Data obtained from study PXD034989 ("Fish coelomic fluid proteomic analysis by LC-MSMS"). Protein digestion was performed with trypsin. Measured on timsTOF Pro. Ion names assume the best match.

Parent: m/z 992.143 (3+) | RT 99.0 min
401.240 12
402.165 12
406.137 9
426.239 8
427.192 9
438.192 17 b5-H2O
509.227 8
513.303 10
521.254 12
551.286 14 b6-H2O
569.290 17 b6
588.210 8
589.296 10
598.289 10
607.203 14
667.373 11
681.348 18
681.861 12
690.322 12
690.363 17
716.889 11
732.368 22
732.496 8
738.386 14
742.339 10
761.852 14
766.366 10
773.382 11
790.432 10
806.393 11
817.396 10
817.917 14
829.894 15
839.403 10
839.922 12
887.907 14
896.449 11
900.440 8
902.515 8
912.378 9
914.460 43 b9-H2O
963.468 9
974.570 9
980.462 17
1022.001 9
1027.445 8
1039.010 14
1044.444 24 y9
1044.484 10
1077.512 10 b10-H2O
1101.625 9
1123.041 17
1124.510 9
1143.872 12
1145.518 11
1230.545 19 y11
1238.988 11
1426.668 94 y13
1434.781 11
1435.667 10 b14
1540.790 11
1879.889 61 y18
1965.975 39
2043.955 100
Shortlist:
1) (pyro)-QTVSGIYSIYPAGDIPVSVYC(cam)EMISGGK | 0.90
Calculated mass: 2973.4140 Da
Intensity explained: 30%
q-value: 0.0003
Measured neutral mass: 2973.407 Da